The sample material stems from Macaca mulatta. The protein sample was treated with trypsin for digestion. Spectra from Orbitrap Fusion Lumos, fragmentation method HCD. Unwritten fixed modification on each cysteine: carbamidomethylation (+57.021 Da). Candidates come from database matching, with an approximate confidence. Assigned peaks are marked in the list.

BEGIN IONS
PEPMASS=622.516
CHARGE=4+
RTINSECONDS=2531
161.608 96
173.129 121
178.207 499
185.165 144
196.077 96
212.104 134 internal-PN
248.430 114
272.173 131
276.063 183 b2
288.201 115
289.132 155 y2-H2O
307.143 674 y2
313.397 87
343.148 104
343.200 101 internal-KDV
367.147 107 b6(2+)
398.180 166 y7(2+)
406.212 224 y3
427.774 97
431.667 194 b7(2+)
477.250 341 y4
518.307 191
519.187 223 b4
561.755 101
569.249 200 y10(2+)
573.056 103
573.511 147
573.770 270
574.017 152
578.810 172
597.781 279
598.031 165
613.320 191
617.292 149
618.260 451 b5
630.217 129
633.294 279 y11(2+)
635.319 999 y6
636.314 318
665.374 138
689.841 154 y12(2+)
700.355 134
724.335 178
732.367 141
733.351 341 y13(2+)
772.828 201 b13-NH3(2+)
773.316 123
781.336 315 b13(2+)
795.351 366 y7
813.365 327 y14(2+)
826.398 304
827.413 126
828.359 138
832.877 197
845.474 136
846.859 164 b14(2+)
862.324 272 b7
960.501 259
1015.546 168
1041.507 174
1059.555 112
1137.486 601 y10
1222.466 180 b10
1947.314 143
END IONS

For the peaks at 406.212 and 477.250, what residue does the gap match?
Subtraction gives 71.038, which matches the residue mass of alanine (A) (71.037).

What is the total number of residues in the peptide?
Number of residues: 21.

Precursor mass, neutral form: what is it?
The calculation (m/z − 1.00728) × 4 returns 2486.035 Da.

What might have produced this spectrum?
DCKDVDECSLKPNMCGTAVCK [high]

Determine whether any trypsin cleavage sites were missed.
missed=1; after K3.

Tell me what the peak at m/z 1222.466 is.
The ion observed at m/z 1222.466 is b10. It represents the first 10 residues (DCKDVDECSL), charge 1+.

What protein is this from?
Vitamin K-dependent protein S (PROS1, Q28520), residues 171 to 191 (not unique: other genes encoding it, 1).

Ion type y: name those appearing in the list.
y2, y3, y4, y6, y7, y10, y11, y12, y13 and y14.